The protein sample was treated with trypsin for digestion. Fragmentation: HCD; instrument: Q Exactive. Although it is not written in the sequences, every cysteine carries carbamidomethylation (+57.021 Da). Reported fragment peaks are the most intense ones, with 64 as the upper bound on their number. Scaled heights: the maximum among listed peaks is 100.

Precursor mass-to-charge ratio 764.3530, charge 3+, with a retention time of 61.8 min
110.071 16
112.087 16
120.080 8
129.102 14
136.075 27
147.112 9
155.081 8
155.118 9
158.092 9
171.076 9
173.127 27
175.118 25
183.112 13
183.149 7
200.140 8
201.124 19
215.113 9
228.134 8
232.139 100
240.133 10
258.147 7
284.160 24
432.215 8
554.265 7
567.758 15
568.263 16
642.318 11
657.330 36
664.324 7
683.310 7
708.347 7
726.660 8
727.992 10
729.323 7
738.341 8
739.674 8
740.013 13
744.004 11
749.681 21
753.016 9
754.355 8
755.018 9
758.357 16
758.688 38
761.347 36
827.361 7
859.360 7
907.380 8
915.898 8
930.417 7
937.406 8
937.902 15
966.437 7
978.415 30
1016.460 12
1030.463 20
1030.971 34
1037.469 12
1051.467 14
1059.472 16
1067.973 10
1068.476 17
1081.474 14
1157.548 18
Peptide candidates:
#1 ISTVGYGYDRPIADNNTAEGR with a sodium ion in place of a proton (+21.982 Da) (unlocalised)	low
Peak labels: [(112.09, "imm R-NH3"), (136.08, "imm Y"), (158.09, "y1-NH3"), (173.13, "a2"), (175.12, "y1"), (183.11, "b2-H2O"), (201.12, "b2"), (215.11, "y2-NH3"), (232.14, "y2"), (284.16, "b3-H2O"), (432.22, "y4"), (567.76, "b10(2+)"), (568.26, "b10(2+) M+1"), (657.33, "y12(2+)"), (664.32, "b12-NH3(2+)"), (708.35, "b13(2+)"), (726.66, "y20(3+)"), (758.36, "prec-H2O(3+)"), (758.69, "prec-NH3(3+)"), (761.35, "y7"), (827.36, "y15-NH3(2+)"), (859.36, "y8-NH3"), (930.42, "b17(2+)"), (937.41, "y17-NH3(2+)"), (937.90, "y17-NH3(2+) M+1"), (978.42, "b9"), (1030.46, "b19(2+)"), (1030.97, "b19(2+) M+1"), (1037.47, "y19-NH3(2+)"), (1157.55, "y11")]